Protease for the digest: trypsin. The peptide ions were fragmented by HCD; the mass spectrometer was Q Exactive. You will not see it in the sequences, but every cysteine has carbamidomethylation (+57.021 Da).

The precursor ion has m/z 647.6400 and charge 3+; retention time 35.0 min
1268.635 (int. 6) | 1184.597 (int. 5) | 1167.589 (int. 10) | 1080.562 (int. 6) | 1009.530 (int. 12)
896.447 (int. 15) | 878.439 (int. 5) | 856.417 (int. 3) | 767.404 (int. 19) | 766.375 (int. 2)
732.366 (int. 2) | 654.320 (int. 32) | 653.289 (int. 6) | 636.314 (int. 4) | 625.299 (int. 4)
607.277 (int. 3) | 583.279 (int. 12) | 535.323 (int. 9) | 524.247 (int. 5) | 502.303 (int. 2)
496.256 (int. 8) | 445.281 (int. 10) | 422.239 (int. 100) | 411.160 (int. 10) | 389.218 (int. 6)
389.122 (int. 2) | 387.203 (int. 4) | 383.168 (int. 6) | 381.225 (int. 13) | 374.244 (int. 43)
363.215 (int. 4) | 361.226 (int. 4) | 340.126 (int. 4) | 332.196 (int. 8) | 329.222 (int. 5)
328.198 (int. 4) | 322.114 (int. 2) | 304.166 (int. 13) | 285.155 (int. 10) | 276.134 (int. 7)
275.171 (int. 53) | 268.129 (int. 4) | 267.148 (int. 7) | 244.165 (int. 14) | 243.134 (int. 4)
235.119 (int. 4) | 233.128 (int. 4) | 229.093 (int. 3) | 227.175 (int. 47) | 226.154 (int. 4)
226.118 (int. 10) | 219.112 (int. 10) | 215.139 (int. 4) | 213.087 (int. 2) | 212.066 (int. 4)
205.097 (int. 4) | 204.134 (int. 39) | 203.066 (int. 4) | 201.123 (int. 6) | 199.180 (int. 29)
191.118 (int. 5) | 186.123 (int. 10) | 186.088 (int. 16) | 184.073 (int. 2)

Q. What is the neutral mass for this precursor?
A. In daltons, 1939.898, from (m/z − 1.00728) × 3.

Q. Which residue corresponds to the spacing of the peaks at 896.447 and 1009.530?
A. Difference 113.083, in line with leucine or isoleucine (L/I) (residue mass 113.084).

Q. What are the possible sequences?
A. NAVNNCTSALEIASDHPK - confident, 99%

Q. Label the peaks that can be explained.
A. 186.088: b(2)+, 191.118: y(3)++, 226.154: y(2)-H2O+, 244.165: y(2)+, 267.148: b(3)-H2O+, 268.129: b(3)-NH3+, 285.155: b(3)+, 322.114: internal SDH-H2O, 340.126: internal SDH, 363.215: y(3)-H2O+, 381.225: y(3)+, 389.122: internal NNC, 411.160: internal ASDH, 496.256: y(4)+, 583.279: y(5)+, 636.314: y(6)-H2O+, 654.320: y(6)+, 767.404: y(7)+, 878.439: y(8)-H2O+, 896.447: y(8)+, 1009.530: y(9)+, 1080.562: y(10)+, 1167.589: y(11)+, 1268.635: y(12)+

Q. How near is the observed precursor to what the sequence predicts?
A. The calculated m/z equals 647.6425; accordingly, the error equals -3.9 ppm.

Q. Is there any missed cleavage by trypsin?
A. Missed sites: 0.

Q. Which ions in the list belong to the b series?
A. b2 and b3.